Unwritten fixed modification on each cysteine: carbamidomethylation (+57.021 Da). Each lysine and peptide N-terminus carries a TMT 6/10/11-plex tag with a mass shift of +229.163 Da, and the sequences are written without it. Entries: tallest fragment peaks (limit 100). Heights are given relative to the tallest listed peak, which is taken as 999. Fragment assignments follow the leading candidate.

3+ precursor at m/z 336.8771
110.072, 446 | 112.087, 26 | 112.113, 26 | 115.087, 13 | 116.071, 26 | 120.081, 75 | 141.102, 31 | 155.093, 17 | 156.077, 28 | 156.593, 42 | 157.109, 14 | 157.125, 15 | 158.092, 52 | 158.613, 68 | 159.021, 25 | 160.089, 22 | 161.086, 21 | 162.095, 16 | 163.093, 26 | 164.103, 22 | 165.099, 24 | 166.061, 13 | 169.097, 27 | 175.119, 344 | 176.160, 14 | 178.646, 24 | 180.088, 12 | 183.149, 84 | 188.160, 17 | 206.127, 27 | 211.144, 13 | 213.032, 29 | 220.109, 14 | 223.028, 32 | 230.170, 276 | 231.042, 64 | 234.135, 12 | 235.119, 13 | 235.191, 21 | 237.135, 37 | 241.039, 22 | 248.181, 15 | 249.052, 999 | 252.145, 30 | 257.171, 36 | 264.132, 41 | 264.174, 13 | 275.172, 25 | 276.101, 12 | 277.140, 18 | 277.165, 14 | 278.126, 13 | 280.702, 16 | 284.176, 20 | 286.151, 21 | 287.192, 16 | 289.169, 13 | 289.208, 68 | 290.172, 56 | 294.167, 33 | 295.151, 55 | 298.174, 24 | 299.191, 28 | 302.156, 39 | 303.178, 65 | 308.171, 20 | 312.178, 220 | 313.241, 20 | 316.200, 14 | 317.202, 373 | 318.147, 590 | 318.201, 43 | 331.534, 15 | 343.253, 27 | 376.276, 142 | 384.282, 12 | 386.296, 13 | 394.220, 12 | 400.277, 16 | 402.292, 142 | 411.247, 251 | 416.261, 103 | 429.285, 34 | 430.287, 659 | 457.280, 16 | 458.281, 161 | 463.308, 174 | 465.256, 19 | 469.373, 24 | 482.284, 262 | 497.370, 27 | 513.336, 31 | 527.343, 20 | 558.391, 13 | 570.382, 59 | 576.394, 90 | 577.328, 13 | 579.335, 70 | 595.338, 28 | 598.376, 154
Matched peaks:
175.119: y1
312.178: y2
156.593: y2^2
411.247: y3
206.127: y3^2
482.284: y4
579.335: y5
290.172: y5^2
317.202: b1
430.287: b2
527.343: b3
598.376: b4
157.109: y1-H2O
158.092: y1-NH3
294.167: y2-H2O
295.151: y2-NH3
394.220: y3-NH3
465.256: y4-NH3
289.208: a1
402.292: a2
570.382: a4
141.102: int(PA-CO)
169.097: int(PA)
183.149: int(LP-CO)
211.144: int(LP)
237.135: int(VH)
308.171: int(AVH)
110.072: imm. H
112.087: imm. R-NH3
230.170: tag ion
Top hit: SLPAVHR (almost certain)
Elemental formula: C42[13C]4H78N13[15N]O11; Calculated mass: 1007.6079 Da; Precursor mass error: +1.6 ppm; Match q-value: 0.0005

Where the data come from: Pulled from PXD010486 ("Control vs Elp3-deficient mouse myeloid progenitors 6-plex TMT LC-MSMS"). The sample under study is from Mus musculus. The study asks how loss of the tRNA-modifying Elongator subunit Elp3 changes the proteome of mouse bone marrow myeloid progenitors. Three pooled control (Elp3fl/fl) and three Elp3-deficient (Elp3fl/fl vav-iCre) samples were labelled with TMT 6-plex, combined and analysed together. Conditions of this sample: material: bone marrow myeloid progenitor cells (Lineage- Sca1- Kit+); genotypes mixed: control (Elp3 floxed) and Elp3-deficient (Elp3 floxed vav-iCre), 3 each. Enzyme used for proteolysis: trypsin. Instrument | Q Exactive.